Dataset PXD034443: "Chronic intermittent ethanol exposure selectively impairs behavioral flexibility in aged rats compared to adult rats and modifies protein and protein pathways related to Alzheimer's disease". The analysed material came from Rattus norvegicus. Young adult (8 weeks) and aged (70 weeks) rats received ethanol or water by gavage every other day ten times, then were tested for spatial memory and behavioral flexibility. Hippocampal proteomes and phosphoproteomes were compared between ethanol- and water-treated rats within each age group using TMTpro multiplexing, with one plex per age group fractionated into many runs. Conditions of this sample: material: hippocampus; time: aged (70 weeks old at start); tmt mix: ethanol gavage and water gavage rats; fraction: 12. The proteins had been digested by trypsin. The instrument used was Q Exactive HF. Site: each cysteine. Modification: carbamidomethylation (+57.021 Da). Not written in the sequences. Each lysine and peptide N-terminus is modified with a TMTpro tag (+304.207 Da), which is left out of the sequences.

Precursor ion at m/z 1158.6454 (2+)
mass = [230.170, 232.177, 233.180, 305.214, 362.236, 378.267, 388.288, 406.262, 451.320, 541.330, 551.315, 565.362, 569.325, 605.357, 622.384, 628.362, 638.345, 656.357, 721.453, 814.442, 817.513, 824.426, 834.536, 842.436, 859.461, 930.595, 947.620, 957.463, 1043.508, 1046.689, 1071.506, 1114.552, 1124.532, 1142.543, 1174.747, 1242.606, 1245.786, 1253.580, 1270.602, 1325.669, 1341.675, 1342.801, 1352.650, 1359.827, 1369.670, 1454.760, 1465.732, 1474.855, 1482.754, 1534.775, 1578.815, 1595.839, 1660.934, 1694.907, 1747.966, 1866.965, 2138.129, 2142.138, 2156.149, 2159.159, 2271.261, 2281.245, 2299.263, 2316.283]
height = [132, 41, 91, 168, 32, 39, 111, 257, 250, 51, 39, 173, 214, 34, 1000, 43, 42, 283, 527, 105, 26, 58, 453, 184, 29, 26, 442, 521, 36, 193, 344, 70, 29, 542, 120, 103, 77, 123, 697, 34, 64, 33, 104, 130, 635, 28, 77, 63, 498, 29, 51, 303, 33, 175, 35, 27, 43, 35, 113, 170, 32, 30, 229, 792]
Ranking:
1) TYSWDNAQVLLVGNK - about even
2) TYSWDNAQVILVGNK - about even
Mass alone cannot separate the I and L versions.
Peak annotations (first sequence):
mz,ion
305.21,tag ion
378.27,a1
406.26,b1
451.32,y1
541.33,a2
551.32,b2-H2O
565.36,y2
569.33,b2
605.36,y3-NH3
622.38,y3
628.36,a3
638.35,b3-H2O
656.36,b3
721.45,y4
814.44,a4
817.51,y5-NH3
824.43,b4-H2O
834.54,y5
842.44,b4
930.60,y6-NH3
947.62,y6
957.46,b5
1043.51,a6
1046.69,y7
1071.51,b6
1114.55,a7
1124.53,b7-H2O
1142.54,b7
1174.75,y8
1242.61,a8
1245.79,y9
1253.58,b8-NH3
1270.60,b8
1341.68,a9
1342.80,y10-NH3
1352.65,b9-NH3
1359.83,y10
1369.67,b9
1454.76,a10
1465.73,b10-NH3
1474.86,y11
1482.75,b10
1578.82,b11-NH3
1595.84,b11
1660.93,y12
1694.91,b12
1747.97,y13
2316.28,prec